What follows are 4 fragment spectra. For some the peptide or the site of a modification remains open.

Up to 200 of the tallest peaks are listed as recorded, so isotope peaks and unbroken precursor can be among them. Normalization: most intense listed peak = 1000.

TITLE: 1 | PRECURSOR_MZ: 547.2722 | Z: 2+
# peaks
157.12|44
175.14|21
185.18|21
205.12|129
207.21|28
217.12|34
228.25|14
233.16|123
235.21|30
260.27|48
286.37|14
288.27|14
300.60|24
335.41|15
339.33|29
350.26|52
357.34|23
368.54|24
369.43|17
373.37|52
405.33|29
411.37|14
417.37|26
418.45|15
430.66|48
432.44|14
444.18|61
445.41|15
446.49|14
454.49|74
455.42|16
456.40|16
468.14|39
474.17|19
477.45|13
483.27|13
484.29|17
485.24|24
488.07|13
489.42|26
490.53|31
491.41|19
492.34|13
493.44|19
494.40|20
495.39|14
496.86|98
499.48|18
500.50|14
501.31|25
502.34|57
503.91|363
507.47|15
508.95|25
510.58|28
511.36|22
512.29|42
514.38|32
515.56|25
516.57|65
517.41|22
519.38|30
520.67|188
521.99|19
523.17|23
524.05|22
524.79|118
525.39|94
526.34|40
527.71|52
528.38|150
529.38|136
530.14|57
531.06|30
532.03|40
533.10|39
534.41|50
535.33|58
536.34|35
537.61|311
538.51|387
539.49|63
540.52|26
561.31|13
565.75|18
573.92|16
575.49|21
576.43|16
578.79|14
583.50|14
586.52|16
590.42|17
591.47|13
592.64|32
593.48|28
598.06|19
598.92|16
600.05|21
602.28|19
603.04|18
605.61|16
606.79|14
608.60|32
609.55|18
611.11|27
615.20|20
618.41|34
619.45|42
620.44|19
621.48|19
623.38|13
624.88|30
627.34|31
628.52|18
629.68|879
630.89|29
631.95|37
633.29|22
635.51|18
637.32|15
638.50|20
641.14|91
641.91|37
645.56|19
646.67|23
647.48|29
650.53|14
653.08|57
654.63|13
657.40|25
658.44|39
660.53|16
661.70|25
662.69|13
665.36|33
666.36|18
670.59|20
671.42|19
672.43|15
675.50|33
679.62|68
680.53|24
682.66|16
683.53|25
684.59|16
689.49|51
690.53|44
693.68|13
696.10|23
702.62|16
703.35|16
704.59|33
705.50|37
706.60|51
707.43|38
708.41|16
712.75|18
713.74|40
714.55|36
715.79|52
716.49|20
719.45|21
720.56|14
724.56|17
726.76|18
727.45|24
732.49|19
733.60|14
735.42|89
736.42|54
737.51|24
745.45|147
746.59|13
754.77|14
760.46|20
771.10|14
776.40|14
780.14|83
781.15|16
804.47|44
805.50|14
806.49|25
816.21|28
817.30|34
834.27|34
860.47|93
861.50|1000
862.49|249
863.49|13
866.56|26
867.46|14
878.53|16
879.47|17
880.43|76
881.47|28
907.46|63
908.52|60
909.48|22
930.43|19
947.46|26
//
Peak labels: 260.27 y2 +LK, 373.37 y3 +I, 689.49 y6 +NMA, 804.47 y7 +D, 861.50 y8 +G, 496.86 y9 2+ +M, 233.16 b2 +TM, 834.27 b8, 947.46 b9 +L, 205.12 a2, 538.51 parent-H2O 2+, 805.50 y7 isotope, 862.49 y8 isotope
Sequence: TMGDNMAILK (very strong)
Chemical formula: C45H80N12O15S2; Monoisotopic mass: 1092.5308 Da; Intensity explained: 24%; Measured neutral mass: 1092.530 Da; Order not shown by the fragments: N5-A7

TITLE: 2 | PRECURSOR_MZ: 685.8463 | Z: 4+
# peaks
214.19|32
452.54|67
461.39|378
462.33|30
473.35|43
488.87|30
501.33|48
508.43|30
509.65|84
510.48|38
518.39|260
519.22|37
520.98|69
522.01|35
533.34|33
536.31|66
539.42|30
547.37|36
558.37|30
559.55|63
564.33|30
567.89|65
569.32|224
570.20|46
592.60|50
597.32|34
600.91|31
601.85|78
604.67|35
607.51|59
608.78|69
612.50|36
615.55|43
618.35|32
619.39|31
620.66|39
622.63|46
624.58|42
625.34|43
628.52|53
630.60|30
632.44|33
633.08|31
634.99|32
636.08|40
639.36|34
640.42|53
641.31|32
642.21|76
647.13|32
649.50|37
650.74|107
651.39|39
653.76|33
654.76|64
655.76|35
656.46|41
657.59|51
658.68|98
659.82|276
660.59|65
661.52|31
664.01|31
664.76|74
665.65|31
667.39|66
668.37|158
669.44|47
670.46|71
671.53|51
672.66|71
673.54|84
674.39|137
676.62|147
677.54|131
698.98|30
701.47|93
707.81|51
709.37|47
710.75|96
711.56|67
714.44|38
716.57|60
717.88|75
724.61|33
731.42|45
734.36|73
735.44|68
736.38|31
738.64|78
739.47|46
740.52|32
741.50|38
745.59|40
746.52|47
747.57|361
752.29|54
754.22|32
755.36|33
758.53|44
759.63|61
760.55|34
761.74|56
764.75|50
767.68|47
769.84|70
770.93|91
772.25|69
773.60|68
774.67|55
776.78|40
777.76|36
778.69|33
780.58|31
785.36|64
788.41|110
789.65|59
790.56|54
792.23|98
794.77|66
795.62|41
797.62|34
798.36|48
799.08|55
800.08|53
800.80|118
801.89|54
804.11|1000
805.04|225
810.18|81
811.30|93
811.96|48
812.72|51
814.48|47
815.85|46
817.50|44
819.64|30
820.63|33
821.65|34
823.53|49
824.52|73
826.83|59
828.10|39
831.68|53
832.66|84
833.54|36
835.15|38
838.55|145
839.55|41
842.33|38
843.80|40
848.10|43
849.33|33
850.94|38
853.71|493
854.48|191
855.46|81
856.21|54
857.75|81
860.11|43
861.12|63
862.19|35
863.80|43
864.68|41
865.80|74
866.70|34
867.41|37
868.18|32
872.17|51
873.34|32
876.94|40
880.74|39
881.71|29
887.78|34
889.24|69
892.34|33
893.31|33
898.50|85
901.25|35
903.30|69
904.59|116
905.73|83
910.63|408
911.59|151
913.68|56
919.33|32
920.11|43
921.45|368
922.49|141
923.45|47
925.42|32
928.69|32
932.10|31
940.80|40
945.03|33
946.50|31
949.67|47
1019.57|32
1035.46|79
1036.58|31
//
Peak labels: none
Sequence: none found
Measured neutral mass: 2739.356 Da

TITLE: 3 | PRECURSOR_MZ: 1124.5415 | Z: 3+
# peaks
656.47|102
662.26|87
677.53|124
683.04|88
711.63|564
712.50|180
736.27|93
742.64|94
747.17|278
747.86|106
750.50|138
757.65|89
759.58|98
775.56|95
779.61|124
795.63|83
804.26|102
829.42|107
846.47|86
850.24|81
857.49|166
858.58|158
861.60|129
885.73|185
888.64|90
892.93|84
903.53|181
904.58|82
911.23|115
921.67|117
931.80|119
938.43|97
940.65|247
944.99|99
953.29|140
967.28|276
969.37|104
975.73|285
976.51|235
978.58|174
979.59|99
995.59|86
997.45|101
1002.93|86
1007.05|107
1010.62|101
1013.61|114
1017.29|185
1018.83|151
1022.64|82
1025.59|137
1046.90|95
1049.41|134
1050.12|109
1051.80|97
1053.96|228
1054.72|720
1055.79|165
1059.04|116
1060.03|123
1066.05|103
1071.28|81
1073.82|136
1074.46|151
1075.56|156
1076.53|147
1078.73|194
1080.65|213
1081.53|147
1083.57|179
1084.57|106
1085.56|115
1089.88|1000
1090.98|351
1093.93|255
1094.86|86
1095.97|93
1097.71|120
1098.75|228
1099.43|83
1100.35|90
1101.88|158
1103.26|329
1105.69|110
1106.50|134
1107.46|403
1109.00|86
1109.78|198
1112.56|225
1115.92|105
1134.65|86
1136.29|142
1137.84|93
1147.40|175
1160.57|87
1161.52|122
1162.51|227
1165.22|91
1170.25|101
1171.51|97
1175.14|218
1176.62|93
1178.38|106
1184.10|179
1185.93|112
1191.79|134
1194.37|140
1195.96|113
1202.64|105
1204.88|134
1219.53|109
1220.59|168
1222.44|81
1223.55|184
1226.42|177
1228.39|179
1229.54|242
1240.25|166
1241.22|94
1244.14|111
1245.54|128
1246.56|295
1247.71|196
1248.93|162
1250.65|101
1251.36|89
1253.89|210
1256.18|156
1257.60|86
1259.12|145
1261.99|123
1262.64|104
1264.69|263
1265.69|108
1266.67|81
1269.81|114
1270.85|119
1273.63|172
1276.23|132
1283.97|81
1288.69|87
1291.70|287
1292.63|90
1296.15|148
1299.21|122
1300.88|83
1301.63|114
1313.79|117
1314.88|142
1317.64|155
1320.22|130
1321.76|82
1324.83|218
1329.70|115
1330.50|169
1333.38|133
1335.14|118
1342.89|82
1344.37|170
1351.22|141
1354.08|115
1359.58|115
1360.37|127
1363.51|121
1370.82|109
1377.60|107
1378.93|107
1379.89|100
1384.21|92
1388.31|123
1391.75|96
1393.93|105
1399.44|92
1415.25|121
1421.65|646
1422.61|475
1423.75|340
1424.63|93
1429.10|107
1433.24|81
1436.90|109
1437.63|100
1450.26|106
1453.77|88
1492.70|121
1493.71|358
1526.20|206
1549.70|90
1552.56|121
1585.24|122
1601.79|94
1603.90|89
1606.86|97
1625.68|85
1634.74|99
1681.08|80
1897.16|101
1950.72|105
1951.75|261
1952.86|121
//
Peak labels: none
Sequence: unidentified
Measured neutral mass: 3370.603 Da

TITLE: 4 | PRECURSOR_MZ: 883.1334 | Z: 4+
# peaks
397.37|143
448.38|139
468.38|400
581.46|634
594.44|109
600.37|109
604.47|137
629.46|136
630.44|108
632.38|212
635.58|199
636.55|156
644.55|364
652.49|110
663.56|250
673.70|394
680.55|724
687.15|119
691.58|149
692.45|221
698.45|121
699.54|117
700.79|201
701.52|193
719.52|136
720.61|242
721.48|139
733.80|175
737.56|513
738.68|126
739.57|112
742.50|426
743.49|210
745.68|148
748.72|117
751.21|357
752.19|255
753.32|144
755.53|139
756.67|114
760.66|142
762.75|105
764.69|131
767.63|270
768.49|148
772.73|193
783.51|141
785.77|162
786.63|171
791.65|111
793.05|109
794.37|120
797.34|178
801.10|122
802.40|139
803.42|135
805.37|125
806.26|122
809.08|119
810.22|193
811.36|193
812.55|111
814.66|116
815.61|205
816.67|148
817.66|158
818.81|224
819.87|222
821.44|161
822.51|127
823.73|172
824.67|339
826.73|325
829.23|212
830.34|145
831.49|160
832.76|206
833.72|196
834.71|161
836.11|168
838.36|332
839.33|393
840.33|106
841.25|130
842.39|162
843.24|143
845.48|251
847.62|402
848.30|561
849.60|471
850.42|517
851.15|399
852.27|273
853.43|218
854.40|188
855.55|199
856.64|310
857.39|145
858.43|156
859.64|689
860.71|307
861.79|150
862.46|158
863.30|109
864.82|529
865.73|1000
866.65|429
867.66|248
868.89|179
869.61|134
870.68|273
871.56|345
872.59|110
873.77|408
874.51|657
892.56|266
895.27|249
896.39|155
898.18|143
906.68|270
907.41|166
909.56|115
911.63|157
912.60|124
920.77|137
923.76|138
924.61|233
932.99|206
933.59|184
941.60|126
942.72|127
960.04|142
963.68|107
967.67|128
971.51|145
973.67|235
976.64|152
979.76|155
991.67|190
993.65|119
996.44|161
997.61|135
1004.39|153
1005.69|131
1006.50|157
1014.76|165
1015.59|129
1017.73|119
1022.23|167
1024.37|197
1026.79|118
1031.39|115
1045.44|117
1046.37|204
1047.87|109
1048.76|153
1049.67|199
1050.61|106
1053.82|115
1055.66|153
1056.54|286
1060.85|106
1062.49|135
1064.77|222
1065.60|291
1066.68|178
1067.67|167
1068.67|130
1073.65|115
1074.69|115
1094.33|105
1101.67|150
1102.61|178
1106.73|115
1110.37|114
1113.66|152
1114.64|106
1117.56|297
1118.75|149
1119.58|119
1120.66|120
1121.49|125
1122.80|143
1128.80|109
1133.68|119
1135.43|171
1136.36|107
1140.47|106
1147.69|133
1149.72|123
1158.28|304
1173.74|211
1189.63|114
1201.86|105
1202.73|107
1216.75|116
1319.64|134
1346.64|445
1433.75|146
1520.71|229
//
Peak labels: none
Sequence: no reliable match
Measured neutral mass: 3528.504 Da

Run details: Organism(s): Magallana gigas. The proteins had been digested by trypsin. The fragment scans are low resolution (about ±0.5 m/z).